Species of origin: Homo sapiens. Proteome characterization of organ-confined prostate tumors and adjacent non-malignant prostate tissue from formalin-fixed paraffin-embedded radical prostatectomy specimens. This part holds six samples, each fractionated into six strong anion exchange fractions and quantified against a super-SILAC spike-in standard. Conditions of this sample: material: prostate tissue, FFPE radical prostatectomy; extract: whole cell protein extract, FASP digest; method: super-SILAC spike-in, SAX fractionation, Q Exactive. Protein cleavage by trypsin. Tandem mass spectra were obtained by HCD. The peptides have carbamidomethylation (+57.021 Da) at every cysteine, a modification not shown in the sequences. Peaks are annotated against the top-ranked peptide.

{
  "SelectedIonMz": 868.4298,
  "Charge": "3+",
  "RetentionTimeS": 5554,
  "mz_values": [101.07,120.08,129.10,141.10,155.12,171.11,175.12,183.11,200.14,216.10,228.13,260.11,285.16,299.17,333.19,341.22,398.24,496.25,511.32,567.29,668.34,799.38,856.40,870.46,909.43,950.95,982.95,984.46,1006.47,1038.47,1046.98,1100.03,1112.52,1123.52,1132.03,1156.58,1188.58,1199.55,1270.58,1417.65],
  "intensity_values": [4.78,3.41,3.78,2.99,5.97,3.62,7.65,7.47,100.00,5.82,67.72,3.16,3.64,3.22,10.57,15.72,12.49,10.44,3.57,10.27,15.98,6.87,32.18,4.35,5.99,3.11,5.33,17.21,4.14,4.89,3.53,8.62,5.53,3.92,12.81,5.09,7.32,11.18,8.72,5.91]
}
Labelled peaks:
- 175.12: y1+ +R
- 333.19: y3+ +GT
- 496.25: y4+ +Y
- 567.29: y5+ +A
- 668.34: y6+ +T
- 799.38: y7+ +M
- 856.40: y8+ +G
- 984.46: y9+ +Q
- 1112.52: y10+ +Q
- 1199.55: y11+ +S
- 1270.58: y12+ +A
- 1417.65: y13+ +F
- 909.43: y17++
- 982.95: y18++ +M[+15.9949]
- 1046.98: y19++ +Q
- 1132.03: y21++ +GL
- 1188.58: y22++ +I
- 228.13: b2+ +NI
- 341.22: b3+ +I
- 398.24: b4+ +G
- 511.32: b5+ +L
- 950.95: y18-CH4SO++
- 1038.47: y19-NH3++
- 1100.03: y21-CH4SO++
- 1123.52: y21-NH3++
- 1156.58: y22-CH4SO++
- 200.14: a2+
- 171.11: internal IG
- 216.10: internal TN
- 299.17: internal GLQ
- 101.07: imm Q
- 120.08: imm F
Ranking:
1. NIIGLQM[+15.9949]GTNKFASQQGMTAYGTR [0.99]
Modifications: oxidation on M7; Elemental formula: C110H179N33O36S2; Monoisotopic mass: 2602.2632 Da; Error: +1.7 ppm; Backbone bonds with an ion: 18 of 23; Protein: Calponin-1 (CNN1, P51911); Protein positions: 162-185; Measured neutral mass: 2602.268 Da